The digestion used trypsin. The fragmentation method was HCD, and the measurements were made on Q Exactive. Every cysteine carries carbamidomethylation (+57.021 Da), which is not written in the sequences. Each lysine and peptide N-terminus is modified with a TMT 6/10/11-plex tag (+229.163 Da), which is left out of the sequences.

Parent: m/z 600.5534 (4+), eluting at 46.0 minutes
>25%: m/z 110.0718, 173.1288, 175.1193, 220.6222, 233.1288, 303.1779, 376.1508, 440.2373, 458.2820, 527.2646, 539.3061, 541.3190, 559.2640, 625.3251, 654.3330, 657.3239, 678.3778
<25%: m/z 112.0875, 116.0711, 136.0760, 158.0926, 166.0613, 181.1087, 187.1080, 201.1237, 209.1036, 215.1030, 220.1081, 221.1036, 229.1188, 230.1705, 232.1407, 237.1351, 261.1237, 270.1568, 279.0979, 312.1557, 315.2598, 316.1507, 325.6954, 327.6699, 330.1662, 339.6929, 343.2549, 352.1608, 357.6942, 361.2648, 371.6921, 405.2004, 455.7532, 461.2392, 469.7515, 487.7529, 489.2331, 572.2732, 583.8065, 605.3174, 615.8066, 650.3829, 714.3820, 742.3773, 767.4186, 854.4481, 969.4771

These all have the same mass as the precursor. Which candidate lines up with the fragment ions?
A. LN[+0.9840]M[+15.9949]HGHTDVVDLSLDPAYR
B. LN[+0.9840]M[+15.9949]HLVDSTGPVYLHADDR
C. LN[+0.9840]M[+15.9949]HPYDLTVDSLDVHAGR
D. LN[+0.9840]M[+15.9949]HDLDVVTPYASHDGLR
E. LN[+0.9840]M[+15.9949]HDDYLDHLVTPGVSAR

The answer is LN[+0.9840]M[+15.9949]HPYDLTVDSLDVHAGR, option C. Matched b and y ion counts: 7 for A, 7 for B, 19 for C, 6 for D and 7 for E.

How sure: 99%
Assignments: H immonium = 110.0718, R-NH3 immonium = 112.0875, Y immonium = 136.0760, y1-NH3 = 158.0926, int TV-CO = 173.1288, y1 = 175.1193, int HA-CO = 181.1087, int VD-CO = 187.1080, int TV = 201.1237, int HA = 209.1036, int VD = 215.1030, y4^2 = 220.6222, int DL = 229.1188, cleaved tag = 230.1705, y2 = 232.1407, int PY-CO = 233.1288, int VH = 237.1351, int PY = 261.1237, y5^2 = 270.1568, int YD = 279.0979, y3 = 303.1779, int DLT-H2O = 312.1557, a1 = 315.2598, int TVD = 316.1507, y6^2 = 327.6699, int DLT = 330.1662, b1 = 343.2549, int DVH = 352.1608, b4^2 = 371.6921, int PYD = 376.1508, y4 = 440.2373, b2 = 458.2820, int PYDL = 489.2331, y5 = 539.3061, b3-CH4SO = 541.3190, b7^2 = 559.2640, b3 = 605.3174, b8^2 = 615.8066, y6 = 654.3330, b9-H2O^2 = 657.3239, b4-CH4SO = 678.3778, a4 = 714.3820, b4 = 742.3773, y7 = 767.4186, y8 = 854.4481, y9 = 969.4771